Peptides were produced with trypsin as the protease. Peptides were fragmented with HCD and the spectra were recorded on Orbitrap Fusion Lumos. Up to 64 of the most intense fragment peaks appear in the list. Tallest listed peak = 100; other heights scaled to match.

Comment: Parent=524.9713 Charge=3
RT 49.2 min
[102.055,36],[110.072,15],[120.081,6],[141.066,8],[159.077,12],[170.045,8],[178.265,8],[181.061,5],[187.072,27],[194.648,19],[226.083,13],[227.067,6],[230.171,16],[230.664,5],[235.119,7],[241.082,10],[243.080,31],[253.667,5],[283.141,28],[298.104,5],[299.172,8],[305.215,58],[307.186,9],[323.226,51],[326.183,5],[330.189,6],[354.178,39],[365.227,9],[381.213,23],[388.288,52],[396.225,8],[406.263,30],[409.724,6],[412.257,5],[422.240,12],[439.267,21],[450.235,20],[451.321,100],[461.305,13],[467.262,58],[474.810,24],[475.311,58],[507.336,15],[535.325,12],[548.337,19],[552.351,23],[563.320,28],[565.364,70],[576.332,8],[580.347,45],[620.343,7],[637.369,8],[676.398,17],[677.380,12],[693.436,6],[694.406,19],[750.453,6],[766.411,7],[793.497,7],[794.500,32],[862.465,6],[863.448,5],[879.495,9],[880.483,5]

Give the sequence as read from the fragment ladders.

With a charge of 3+, the precursor at m/z 524.9713 amounts to 1571.892 Da as a neutral molecule.

y series, reading in from the C-terminus, initial value water plus a proton (19.018):
y1 451.321: +432.303 = K(+304.21)
y2 565.364: +114.043 = N
y3 694.406: +129.042 = E
The whole peptide (MH+) lies 878.49 above the last y ion, matching a gap (residues unknown)

In the b series, reading runs from the N-terminus and begins at a proton (1.007):
b 396.225: +395.218 = a gap (residues unknown)
b 467.262: +71.037 = A
b 580.347: +113.085 = L/I
b 693.436: +113.089 = L/I
b 750.453: +57.017 = G
b 879.495: +129.042 = E
Subtract the last b ion from the whole peptide (MH+, less water): 675.39 = a gap (residues unknown)

So far the sequence reads [395.218]ALLGEENK[TMTpro], with masses in place of the unread parts. Read L as L or I.

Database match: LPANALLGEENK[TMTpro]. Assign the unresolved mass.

395.218: LPAN, 395.217 by calculation
The peptide's calculated mass is 1571.884 Da.

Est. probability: 99%
Assignments: Imm-E 102.055, int PAN 283.141, int NAL 299.172, cleaved tag 305.215, int PANA 354.178, b4 396.225, int NALL 412.257, a5 439.267, b5-17 450.235, y1 451.321, b5 467.262, y2-17 548.337, a6 552.351, b6-17 563.320, y2 565.364, b6 580.347, b7-17 676.398, y3-17 677.380, b7 693.436, y3 694.406, b8 750.453, b9-17 862.465, y5-17 863.448, b9 879.495